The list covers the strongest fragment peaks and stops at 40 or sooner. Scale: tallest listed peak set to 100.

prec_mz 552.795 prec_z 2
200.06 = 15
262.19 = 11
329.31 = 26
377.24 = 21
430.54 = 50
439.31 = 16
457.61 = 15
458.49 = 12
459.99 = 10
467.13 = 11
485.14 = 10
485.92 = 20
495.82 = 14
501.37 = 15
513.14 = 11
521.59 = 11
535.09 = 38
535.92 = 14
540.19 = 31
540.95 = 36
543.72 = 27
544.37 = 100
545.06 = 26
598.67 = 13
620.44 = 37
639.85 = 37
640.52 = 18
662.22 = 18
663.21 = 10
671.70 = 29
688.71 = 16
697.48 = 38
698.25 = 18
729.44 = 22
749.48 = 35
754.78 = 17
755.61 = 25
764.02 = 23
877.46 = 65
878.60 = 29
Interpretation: NIQEYKGPR
P(correct): 99%
PTMs: none
Formula: C48H77N15O15
Calculated mass: 1103.5724 Da
Matched intensity: 28%
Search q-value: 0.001
Measured neutral mass: 1103.575 Da
Identified fragments:
* 200.06 = a2
* 329.31 = y3
* 439.31 = y7^2+ or y4-18
* 485.14 = b4
* 495.82 = y8^2+
* 543.72 = precursor-18^2+
* 620.44 = y5
* 749.48 = y6
* 877.46 = y7
* 878.60 = y7 isotope

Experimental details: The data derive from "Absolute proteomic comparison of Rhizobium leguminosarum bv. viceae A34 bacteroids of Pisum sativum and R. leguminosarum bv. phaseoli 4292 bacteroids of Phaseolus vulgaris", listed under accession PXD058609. Experimental condition: material: root nodule bacteroids. Protease for the digest: trypsin. Fragmentation: CID; instrument: LTQ Orbitrap. Fragment tolerance: 0.5 m/z.